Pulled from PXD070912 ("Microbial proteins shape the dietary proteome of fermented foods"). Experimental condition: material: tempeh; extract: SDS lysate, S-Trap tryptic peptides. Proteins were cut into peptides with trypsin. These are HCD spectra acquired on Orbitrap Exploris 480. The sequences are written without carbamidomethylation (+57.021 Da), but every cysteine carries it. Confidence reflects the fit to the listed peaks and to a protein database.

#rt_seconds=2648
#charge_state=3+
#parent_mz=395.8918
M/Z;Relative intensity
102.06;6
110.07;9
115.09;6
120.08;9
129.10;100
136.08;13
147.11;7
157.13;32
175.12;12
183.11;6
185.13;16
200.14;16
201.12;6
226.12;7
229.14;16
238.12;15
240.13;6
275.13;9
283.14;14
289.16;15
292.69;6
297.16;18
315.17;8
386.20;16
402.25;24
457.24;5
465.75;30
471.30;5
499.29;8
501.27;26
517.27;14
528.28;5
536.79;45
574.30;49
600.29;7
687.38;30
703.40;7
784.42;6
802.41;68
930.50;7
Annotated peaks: y1 at 175.12, y2 at 289.16, y3 at 402.25, y4 at 517.27, y5 at 574.30, y6 at 687.38, y7 at 802.41, y8 at 930.50, y8++ at 465.75, y9++ at 501.27, y10++ at 536.79, b2 at 185.13, b5 at 499.29, b8 at 784.42, y8-NH3++ at 457.24, y10-NH3++ at 528.28, a2 at 157.13, internal-AK at 200.14, internal-AKD at 315.17, internal-AAKD at 386.20
Suggested sequence: LAAKDIGDINR [99%]
Monoisotopic mass: 1184.6513 Da | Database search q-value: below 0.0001 | Measured neutral mass: 1184.654 Da | Residues whose order the peaks leave open: none